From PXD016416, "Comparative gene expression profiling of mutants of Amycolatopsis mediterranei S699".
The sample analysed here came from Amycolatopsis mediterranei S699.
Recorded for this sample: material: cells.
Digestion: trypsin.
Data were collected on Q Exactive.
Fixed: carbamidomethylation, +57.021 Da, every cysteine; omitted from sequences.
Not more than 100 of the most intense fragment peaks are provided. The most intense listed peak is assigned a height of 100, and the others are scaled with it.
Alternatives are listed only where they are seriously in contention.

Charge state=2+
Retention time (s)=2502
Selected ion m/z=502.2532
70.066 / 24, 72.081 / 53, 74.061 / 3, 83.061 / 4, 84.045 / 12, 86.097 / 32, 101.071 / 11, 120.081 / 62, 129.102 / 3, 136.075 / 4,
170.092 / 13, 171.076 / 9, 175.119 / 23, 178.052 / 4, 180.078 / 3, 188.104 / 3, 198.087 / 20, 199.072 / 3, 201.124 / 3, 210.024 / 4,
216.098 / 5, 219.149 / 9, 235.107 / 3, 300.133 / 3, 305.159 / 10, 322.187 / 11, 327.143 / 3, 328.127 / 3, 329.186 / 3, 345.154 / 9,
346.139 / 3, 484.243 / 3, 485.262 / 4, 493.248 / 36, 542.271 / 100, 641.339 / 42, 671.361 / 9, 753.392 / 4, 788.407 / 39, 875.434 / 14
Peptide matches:
#1 QSFVGYFR | near certain
Modifications: none; Share of listed intensity explained: 76%; Bonds covered: 6 of 7; Protein: Cytochrome P450 (RAM_41040, A0A9R0P5P2); Position in protein: 193-200; Observed mass: 1002.492 Da
Assignments: 175.119 = y1 +R; 322.187 = y2 +F; 542.271 = y4 +GY; 641.339 = y5 +V; 788.407 = y6 +F; 875.434 = y7 +S; 216.098 = b2 +QS; 305.159 = y2-NH3; 198.087 = b2-H2O; 199.072 = b2-NH3; 345.154 = b3-H2O; 346.139 = b3-NH3; 101.071 = a1; 188.104 = a2; 493.248 = prec-H2O(2+); 235.107 = internal SF; 72.081 = Imm-V; 84.045 = Imm-Q-NH3; 120.081 = Imm-F; 136.075 = Imm-Y